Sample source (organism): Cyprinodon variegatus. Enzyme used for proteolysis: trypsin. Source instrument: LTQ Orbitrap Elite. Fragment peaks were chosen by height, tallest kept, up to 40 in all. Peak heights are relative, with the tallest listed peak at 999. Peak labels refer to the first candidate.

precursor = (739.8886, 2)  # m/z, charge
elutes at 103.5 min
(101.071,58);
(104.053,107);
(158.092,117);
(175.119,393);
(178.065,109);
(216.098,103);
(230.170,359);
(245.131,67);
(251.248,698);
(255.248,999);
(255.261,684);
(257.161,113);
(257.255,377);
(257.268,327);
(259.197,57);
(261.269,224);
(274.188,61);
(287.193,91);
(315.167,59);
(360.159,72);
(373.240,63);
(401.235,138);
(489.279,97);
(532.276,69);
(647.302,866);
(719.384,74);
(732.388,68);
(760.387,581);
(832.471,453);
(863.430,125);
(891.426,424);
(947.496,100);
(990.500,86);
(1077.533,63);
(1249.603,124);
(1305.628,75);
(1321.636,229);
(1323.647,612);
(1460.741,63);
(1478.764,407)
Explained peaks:
* 175.119 = y1 +R
* 274.188 = y2 +V
* 489.279 = y4 +SQ
* 719.384 = y6 +MV
* 832.471 = y7 +L
* 947.496 = y8 +D
* 287.193 = b1 +[+229.1629]-G
* 401.235 = b2 +N
* 532.276 = b3 +M
* 647.302 = b4 +D
* 760.387 = b5 +L
* 891.426 = b6 +M
* 990.500 = b7 +V
* 1077.533 = b8 +S
* 158.092 = y1-NH3
* 257.161 = y2-NH3
* 259.197 = a1
* 373.240 = a2
* 732.388 = a5
* 863.430 = a6
* 1478.764 = parent
* 216.098 = internal-SQ
* 245.131 = internal-LM
* 315.167 = internal-VSQ
* 360.159 = internal-MDL
* 101.071 = imm Q
* 104.053 = imm M
* 230.170 = tag ion
Best candidate: [+229.1629]-GNMDLMVSQVR - high, 99%
Elemental formula: C58[13C]4H108N17[15N]O19S2; Theoretical neutral mass: 1477.7584 Da; Intensity explained: 54%; Protein match: Kynurenine formamidase (AFMID, A0A3Q2DD51); Location: 121-131; Neutral mass: 1477.763 Da; Residues the ladder does not order: none